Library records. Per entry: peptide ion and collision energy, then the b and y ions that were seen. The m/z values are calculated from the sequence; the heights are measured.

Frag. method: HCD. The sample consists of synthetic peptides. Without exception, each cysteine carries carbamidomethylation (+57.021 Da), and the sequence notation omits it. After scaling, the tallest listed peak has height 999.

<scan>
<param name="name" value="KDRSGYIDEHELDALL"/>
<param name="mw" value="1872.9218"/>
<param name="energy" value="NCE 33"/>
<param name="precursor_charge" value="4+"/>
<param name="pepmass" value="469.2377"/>
<mzs>132.102 520.243 779.860 665.805 815.379 601.283 444.206 722.347 543.922 935.458 245.186 468.233 401.191 481.900 354.177 410.719 532.754 1064.501 707.347 820.431 244.129</mzs>
<intensities>999 709 559 270 270 190 180 80 70 70 60 60 50 50 40 40 40 40 20 20 10</intensities>
<ion>"y1" "b13+++" "b13++" "b11++" "b14++" "b10++" "b11+++" "b12++" "b14+++" "b8" "y2" "b8++" "b10+++" "b12+++" "b6++" "b7++" "b9++" "b9" "b6" "b7" "b2"</ion>
</scan>

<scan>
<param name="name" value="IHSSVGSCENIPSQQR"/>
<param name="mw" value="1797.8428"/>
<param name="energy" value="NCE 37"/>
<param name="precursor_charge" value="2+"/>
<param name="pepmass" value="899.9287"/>
<mzs>251.150 1548.707 615.321 1275.575 1461.675 338.182 1218.553 1374.643 175.119 843.387 842.448 971.490 1131.521 518.268 728.405</mzs>
<intensities>999 679 669 559 340 220 220 160 140 140 120 120 100 70 70</intensities>
<ion>"b2" "y14" "y5" "y11" "y13" "b3" "y10" "y12" "y1" "y15++" "y7" "y8" "y9" "y4" "y6"</ion>
</scan>

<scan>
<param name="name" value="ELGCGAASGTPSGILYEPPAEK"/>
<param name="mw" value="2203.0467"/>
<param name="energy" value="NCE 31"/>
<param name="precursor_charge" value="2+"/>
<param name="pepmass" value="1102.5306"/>
<mzs>541.298 1300.678 444.245 670.341 946.488 833.404 1545.780 1458.747 588.245 347.193 659.282 904.383 1116.594 1401.726 1616.817 243.134 276.155 1203.626</mzs>
<intensities>999 160 100 70 60 50 50 40 30 20 20 20 20 20 20 10 10 10</intensities>
<ion>"y5" "y12" "y4" "y6" "y8" "y7" "y15" "y14" "b6" "y3" "b7" "b10" "y10" "y13" "y16" "b2" "y2" "y11"</ion>
</scan>

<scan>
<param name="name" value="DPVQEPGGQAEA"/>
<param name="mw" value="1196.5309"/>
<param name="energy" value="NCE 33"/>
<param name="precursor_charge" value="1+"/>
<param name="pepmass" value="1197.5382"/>
<mzs>629.289 569.257 440.214 312.155 213.087 758.332 780.352 290.135 418.193 723.331 475.215 532.236</mzs>
<intensities>999 258 193 183 97 32 32 21 21 21 11 11</intensities>
<ion>"y7" "b5" "b4" "b3" "b2" "y8" "b8" "y3" "y4" "b7" "y5" "y6"</ion>
</scan>

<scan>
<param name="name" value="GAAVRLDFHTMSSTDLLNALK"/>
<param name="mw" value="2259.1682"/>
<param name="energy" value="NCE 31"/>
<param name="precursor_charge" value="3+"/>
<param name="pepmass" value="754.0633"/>
<mzs>683.383 795.372 534.783 830.452 484.259 851.914 1061.584 1192.624 147.113 1293.672 967.511 974.552 445.277 908.457 260.197 671.445 331.234 600.303 887.520 643.819 1000.997 558.361 789.403 965.478 200.103 299.171 715.869 455.272 687.335 981.509 1066.562 129.066 1057.539 1068.558</mzs>
<intensities>999 722 674 590 505 493 493 313 277 277 253 217 193 180 169 156 132 132 132 108 108 96 96 84 72 72 60 48 36 36 36 24 24 24</intensities>
<ion>"b7" "b15++" "b10++" "b8" "b9++" "b16++" "y10" "y11" "y1" "y12" "b9" "y9" "y4" "b17++" "y2" "y6" "y3" "b11++" "y8" "b12++" "b19++" "y5" "y14++" "b18++" "b3" "b4" "y13++" "b5" "b13++" "y17++" "y19++" "b2" "b20++" "b10"</ion>
</scan>

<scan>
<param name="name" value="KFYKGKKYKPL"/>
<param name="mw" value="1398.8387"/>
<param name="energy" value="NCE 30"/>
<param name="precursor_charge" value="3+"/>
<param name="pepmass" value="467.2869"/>
<mzs>636.379 229.155 562.845 586.353 1043.604 833.524 648.408 481.313 522.305 624.350 520.313 417.266 752.445 357.250 132.102 324.708</mzs>
<intensities>999 779 320 180 170 130 120 110 100 90 80 70 70 60 50 50</intensities>
<ion>"y10++" "y2" "y9++" "b9++" "b8" "y7" "y5" "y8++" "b8++" "b5" "y4" "y7++" "b6" "y3" "y1" "y5++"</ion>
</scan>

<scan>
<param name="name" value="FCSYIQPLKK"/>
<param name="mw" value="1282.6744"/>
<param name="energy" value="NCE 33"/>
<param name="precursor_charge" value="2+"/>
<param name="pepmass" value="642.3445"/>
<mzs>976.583 485.345 308.106 568.810 889.551 726.487 275.208 147.113 395.138 613.403 1136.613 388.292 488.795 558.202 671.286 799.344 1009.481</mzs>
<intensities>999 869 519 280 270 240 220 170 140 120 100 40 40 30 30 20 10</intensities>
<ion>"y8" "y4" "b2" "y9++" "y7" "y6" "y2" "y1" "b3" "y5" "y9" "y3" "y8++" "b4" "b5" "b6" "b8"</ion>
</scan>

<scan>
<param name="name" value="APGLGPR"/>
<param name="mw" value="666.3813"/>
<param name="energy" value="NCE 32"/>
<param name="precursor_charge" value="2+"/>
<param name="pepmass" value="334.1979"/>
<mzs>499.299 298.679 329.193 442.277 596.352 169.097 175.119 226.119 272.172</mzs>
<intensities>999 370 190 170 120 50 40 30 30</intensities>
<ion>"y5" "y6++" "y3" "y4" "y6" "b2" "y1" "b3" "y2"</ion>
</scan>